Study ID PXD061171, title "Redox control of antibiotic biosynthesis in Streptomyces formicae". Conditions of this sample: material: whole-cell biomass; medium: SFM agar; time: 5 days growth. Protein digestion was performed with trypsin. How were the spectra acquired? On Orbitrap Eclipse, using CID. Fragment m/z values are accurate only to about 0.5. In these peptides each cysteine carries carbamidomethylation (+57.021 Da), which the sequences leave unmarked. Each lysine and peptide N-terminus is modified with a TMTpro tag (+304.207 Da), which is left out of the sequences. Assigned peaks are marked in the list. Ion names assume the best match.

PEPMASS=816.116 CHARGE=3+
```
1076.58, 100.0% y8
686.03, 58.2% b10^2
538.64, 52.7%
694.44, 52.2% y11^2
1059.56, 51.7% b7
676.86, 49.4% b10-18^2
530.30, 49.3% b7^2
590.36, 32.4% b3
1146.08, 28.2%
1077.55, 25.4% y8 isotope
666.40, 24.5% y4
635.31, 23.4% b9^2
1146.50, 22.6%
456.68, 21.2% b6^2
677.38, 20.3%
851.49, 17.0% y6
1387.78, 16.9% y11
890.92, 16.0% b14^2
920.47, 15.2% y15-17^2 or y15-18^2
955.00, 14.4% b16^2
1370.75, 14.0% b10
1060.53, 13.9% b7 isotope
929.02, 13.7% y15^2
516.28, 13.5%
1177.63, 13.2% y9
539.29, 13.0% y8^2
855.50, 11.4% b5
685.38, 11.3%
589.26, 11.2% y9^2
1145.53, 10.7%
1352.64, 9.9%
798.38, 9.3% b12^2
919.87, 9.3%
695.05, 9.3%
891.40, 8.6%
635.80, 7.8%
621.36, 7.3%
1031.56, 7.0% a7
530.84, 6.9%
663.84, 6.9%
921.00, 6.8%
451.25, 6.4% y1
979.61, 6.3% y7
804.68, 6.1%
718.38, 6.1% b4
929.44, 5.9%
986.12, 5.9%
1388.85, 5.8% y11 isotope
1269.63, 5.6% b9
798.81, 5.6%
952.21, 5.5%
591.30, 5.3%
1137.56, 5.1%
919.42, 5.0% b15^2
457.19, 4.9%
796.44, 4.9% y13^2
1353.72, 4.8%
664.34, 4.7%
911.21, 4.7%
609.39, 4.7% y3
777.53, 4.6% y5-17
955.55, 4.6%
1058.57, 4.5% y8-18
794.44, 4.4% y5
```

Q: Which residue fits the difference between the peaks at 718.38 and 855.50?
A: Measured gap 137.12 versus residue mass 137.06: a match to histidine (H).

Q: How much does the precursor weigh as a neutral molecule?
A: The m/z less the proton mass (1.00728), all multiplied by 3, is 2445.326 Da.

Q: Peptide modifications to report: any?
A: No, none.

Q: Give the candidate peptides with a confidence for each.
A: AVDQHGFPLTPQGQGASK (confident, 99%)

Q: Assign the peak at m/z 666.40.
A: The signal at m/z 666.40 is annotated y4: the last 4 residues (GASK), charge 1+.